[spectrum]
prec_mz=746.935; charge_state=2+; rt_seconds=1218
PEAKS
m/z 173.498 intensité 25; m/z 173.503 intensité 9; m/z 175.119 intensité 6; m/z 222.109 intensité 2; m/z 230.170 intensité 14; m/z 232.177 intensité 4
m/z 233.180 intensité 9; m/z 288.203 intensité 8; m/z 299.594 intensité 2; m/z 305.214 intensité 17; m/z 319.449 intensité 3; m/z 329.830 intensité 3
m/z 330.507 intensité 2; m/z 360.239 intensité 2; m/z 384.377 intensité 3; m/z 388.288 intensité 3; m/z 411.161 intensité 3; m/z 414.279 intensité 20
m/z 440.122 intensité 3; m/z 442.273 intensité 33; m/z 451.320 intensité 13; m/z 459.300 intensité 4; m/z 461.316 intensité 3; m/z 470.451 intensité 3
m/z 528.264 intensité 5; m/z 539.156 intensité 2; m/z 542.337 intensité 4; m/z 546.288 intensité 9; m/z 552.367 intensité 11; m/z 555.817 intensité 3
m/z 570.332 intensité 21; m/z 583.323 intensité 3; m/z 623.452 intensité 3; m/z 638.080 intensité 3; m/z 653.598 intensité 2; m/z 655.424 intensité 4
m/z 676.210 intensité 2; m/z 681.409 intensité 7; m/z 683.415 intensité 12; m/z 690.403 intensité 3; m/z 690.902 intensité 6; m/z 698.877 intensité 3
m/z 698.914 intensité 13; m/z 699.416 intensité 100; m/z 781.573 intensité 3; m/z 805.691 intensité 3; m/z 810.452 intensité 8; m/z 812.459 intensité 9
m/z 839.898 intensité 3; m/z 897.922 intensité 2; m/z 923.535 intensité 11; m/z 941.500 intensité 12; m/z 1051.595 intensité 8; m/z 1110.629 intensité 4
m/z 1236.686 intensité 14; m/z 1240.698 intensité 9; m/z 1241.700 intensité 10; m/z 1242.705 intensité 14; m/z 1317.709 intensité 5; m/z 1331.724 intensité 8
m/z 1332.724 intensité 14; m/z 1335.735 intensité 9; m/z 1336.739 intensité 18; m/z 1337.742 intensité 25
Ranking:
* (tmtpro)-HQLEETK(tmtpro) - near certain, 99%
Modifications: a TMTpro tag on the N-terminus and a TMTpro tag on K7; Chemical formula: C53[13C]14H111N13[15N]4O20; Bond coverage: 6 of 6; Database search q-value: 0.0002; Source protein: Oxysterol-binding protein (Osbp, D4A9D8); Protein positions: 394-400; Protein's organism: Rattus norvegicus; Stretches of unproven order: none
Explained peaks:
- tag ion, 305.21
- a1, 414.28
- b1, 442.27
- y1, 451.32
- a2, 542.34
- y2, 552.37
- b2, 570.33
- a3, 655.42
- y3, 681.41
- b3, 683.42
- y4, 810.45
- b4, 812.46
- y5, 923.54
- b5, 941.50
- y6, 1051.60

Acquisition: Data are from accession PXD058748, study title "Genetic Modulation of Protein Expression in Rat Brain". Species of origin: Rattus norvegicus. Experimental condition: material: whole brain. Protease: trypsin. Mass spectrometer Orbitrap Fusion, fragmentation HCD.